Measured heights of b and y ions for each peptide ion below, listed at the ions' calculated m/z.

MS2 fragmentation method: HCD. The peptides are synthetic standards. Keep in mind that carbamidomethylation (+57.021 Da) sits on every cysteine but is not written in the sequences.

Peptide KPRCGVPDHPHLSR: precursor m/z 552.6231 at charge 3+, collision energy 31
175.119  12 = y1
226.155  3 = b2
256.651  11 = y4(2+)
305.177  80 = y5(2+)
349.692  13 = b6(2+)
373.706  33 = y6(2+)
375.235  13 = y3
455.732  14 = b8(2+)
479.746  26 = y8(2+)
512.294  21 = y4
524.261  45 = b9(2+)
572.788  8 = b10(2+)
609.347  100 = y5
698.377  22 = b6
746.406  12 = y6
764.383  8 = y13(2+)
910.456  50 = b8
958.485  9 = y8
1047.515  28 = b9

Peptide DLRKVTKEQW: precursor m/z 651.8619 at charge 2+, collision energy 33
205.097  28 = y1
229.118  6 = b2
333.156  20 = y2
357.219  2 = b6(2+)
385.219  14 = b3
421.266  20 = b7(2+)
462.198  4 = y3
485.788  28 = b8(2+)
513.314  11 = b4
537.806  4 = y8(2+)
549.817  100 = b9(2+)
590.293  9 = y4
594.348  97 = y9(2+)
612.383  17 = b5
691.341  9 = y5
713.430  11 = b6
790.409  3 = y6
841.525  36 = b7
918.504  5 = y7
970.568  32 = b8
1098.627  4 = b9

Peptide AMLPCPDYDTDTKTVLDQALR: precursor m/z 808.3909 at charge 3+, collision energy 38
175.119  59 = y1
203.085  100 = b2
288.203  11 = y2
316.169  5 = b3
359.240  5 = y3
487.299  96 = y4
522.314  4 = y9(2+)
602.326  32 = y5
670.305  6 = b6
715.410  51 = y6
814.478  44 = y7
819.920  16 = y14(2+)
915.526  81 = y8
925.960  44 = y16(2+)
1005.975  13 = y17(2+)
1043.621  23 = y9
1144.668  42 = y10
1259.695  12 = y11
1360.743  22 = y12
1475.770  12 = y13

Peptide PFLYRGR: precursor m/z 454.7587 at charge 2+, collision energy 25
175.119  47 = y1
232.140  22 = y2
245.128  100 = b2
276.156  7 = y4(2+)
332.698  33 = y5(2+)
358.213  26 = b3
388.242  6 = y3
406.232  61 = y6(2+)
551.305  37 = y4
664.389  74 = y5
677.377  7 = b5
734.398  21 = b6
811.457  53 = y6

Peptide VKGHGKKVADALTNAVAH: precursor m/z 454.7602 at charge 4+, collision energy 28
156.077  100 = y1
199.113  4 = y4(2+)
227.114  27 = y2
228.171  5 = b2
240.140  2 = b5(2+)
256.135  3 = y5(2+)
306.659  6 = y6(2+)
326.182  13 = y3
364.549  5 = b11(3+)
397.219  16 = y4
402.244  7 = b12(3+)
422.251  3 = b4
435.926  4 = b13(3+)
453.288  4 = b9(2+)
510.801  5 = b10(2+)
511.262  21 = y5
530.290  6 = y16(3+)
546.320  39 = b11(2+)
602.862  23 = b12(2+)
612.310  14 = y6
653.385  5 = b13(2+)

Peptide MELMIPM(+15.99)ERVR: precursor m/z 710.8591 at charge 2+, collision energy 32
175.119  37 = y1
261.090  60 = b2
274.187  2 = y2
374.174  100 = b3
402.213  10 = y6(2+)
430.288  17 = y3
458.755  5 = y7(2+)
505.215  37 = b4
524.276  4 = y8(2+)
559.331  2 = y4
580.818  27 = y9(2+)
618.299  8 = b5
803.419  34 = y6
916.503  3 = y7
1047.544  4 = y8

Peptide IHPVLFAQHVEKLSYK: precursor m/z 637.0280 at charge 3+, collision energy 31
147.113  6 = y1
251.150  64 = b2
310.176  4 = y2
397.208  9 = y3
502.282  2 = y8(2+)
510.292  3 = y4
601.830  1 = y10(2+)
638.387  3 = y5
675.364  7 = y11(2+)
731.906  16 = y12(2+)
767.430  7 = y6
781.440  5 = y13(2+)
829.967  100 = y14(2+)
866.498  6 = y7
1003.557  9 = y8
1131.616  4 = y9
1202.653  6 = y10
1349.721  6 = y11
1462.805  2 = y12

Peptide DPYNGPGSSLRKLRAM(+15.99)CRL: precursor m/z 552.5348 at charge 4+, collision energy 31
132.102  12 = y1
213.087  29 = b2
376.150  13 = b3
490.193  5 = b4
502.950  3 = y12(3+)
514.611  4 = b14(3+)
521.957  5 = y13(3+)
554.308  31 = y14(3+)
573.315  98 = y15(3+)
611.330  100 = y16(3+)
665.684  56 = y17(3+)
693.362  3 = b13(2+)

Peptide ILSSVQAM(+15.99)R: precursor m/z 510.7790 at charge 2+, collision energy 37
175.119  20 = y1
227.175  58 = b2
261.129  1 = y4(2+)
310.663  2 = y5(2+)
314.207  7 = b3
322.154  4 = y2
393.191  18 = y3
521.250  36 = y4
620.318  15 = y5
707.350  24 = y6
794.383  100 = y7
907.467  17 = y8

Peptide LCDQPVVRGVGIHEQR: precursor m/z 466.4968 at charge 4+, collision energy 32
175.119  13 = y1
274.122  8 = b2
285.143  7 = y4(2+)
303.178  7 = y2
370.196  2 = y6(2+)
432.220  6 = y3
449.593  25 = y12(3+)
526.291  3 = y9(2+)
530.622  5 = y14(3+)
569.279  8 = y4
575.826  5 = y10(2+)
583.965  14 = y15(3+)
625.360  6 = y11(2+)
673.886  100 = y12(2+)
737.916  11 = y13(2+)
739.385  3 = y6
795.429  8 = y14(2+)

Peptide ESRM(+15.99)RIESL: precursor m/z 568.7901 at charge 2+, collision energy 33
132.102  30 = y1
217.082  12 = b2
219.134  67 = y2
338.663  13 = b5(2+)
373.183  16 = b3
395.205  7 = b6(2+)
459.727  25 = b7(2+)
503.243  24 = b8(2+)
504.269  100 = y8(2+)
617.362  15 = y5
764.397  11 = y6

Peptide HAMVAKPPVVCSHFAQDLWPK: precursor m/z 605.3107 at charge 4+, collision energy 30
147.113  17 = y1
209.103  46 = b2
244.166  82 = y2
340.144  17 = b3
368.202  38 = b7(2+)
430.245  7 = y3
439.212  34 = b4
472.241  4 = b13(3+)
510.249  35 = b5
521.264  4 = b14(3+)
543.329  12 = y4
544.943  5 = b15(3+)
561.949  14 = y14(3+)
587.629  5 = b16(3+)
594.299  100 = y15(3+)
625.971  54 = b17(3+)
638.344  21 = b6
639.328  6 = b12(2+)
663.666  4 = b18(3+)
737.380  6 = y19(3+)
744.359  12 = y12(2+)
761.059  6 = y20(3+)
786.414  12 = y6
842.419  60 = y14(2+)
857.452  17 = y7
890.946  52 = y15(2+)
938.453  5 = b17(2+)
994.995  13 = b18(2+)
1004.520  15 = y8

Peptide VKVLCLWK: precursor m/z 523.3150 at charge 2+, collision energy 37
147.113  25 = y1
228.171  31 = b2
327.239  16 = b3
333.192  61 = y2
440.323  2 = b4
446.276  21 = y3
473.781  24 = y7(2+)
600.354  2 = b5
606.307  40 = y4
713.438  2 = b6
719.391  60 = y5
818.459  100 = y6
946.554  13 = y7